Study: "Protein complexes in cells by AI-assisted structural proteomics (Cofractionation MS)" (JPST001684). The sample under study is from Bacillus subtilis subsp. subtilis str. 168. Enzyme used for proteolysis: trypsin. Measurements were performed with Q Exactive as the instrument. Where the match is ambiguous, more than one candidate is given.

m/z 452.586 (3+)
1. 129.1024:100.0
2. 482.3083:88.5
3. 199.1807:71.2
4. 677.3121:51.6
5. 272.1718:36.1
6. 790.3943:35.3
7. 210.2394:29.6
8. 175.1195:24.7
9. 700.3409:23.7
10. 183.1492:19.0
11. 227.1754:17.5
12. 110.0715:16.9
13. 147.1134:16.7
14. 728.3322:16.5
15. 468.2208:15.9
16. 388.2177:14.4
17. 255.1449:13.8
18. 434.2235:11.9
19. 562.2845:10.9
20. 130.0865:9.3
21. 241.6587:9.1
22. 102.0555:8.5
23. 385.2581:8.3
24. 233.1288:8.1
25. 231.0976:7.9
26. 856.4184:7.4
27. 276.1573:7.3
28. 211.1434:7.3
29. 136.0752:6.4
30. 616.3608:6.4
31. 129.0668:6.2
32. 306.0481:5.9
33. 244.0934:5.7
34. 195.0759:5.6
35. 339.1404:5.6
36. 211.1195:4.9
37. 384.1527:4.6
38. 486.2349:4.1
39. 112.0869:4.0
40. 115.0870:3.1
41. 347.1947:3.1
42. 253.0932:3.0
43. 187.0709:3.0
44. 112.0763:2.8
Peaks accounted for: 175.1195: y1+ +R, 272.1718: y2+ +P, 385.2581: y3+ +L, 482.3083: y4+ +P, 241.6587: y4++, 486.2349: b4+, 255.1449: y2-NH3+, 468.2208: b4-H2O+, 728.3322: b6-H2O+, 856.4184: b7-H2O+, 102.0555: a1+, 231.0976: a2+, 112.0869: imm. R-NH3, 136.0752: imm. Y
Putative IDs:
1) EEARPYKPLPR, secure
Modified residues: none | Molecular formula: C61H98N18O17 | Calculated mass: 1354.7357 Da | Matched intensity: 33% | Protein: Probable tRNA-dihydrouridine synthase 2 (dus2, O31546) | Species: Bacillus subtilis